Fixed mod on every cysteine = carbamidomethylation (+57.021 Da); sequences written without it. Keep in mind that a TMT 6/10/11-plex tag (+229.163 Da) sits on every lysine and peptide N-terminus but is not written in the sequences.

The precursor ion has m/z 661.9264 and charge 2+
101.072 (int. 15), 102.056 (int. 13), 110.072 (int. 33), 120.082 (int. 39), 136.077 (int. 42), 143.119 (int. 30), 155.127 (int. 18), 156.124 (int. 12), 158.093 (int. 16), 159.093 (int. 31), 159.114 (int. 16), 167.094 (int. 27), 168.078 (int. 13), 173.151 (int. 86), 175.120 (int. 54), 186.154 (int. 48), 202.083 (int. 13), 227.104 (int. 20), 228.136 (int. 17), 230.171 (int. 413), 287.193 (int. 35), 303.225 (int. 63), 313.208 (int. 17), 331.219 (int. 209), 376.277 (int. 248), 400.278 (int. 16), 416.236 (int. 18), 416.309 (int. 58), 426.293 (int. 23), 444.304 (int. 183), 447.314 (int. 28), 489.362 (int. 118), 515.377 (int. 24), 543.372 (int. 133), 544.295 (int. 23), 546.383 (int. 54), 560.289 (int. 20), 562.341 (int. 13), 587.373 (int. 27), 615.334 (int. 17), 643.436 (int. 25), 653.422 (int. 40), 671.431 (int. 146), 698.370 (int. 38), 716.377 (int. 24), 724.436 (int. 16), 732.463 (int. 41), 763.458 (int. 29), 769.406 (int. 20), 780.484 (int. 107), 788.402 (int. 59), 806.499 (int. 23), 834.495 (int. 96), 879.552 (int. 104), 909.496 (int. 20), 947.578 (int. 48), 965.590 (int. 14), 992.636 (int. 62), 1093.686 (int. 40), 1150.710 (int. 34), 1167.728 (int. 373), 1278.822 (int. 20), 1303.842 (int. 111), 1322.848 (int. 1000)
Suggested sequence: TIVQYLK (99%)
Formula: C57[13C]8H109N11[15N]2O15
Precursor mass error: +0.6 ppm
Bonds covered: 6 of 6
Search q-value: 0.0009
Protein: Arginine/lysine/ornithine decarboxylase (ldcC, Q0K7L5)
Location: 712-718
Observed mass: 1321.838 Da
Order not shown by the fragments: none
Fragment ions: 101.072 = Q immonium | 136.077 = Y immonium | 230.171 = intact tag | 303.225 = a1 | 331.219 = b1 | 376.277 = y1 | 416.309 = a2 | 426.293 = b2-18 | 444.304 = b2 | 489.362 = y2 | 515.377 = a3 | 543.372 = b3 | 643.436 = a4 | 671.431 = b4 | 763.458 = y4-17 | 780.484 = y4 | 806.499 = a5 | 834.495 = b5 | 879.552 = y5 | 947.578 = b6 | 992.636 = y6 | 1322.848 = prec

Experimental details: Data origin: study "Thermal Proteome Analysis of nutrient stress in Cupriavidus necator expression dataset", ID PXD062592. This one is from Cupriavidus necator H16. Sample conditions: strain: H16; material: cells. The peptides come from proteins digested with trypsin. The peptides were measured on Q Exactive. Fragment m/z values are singly charged equivalents where a charge could be assigned, and as recorded otherwise.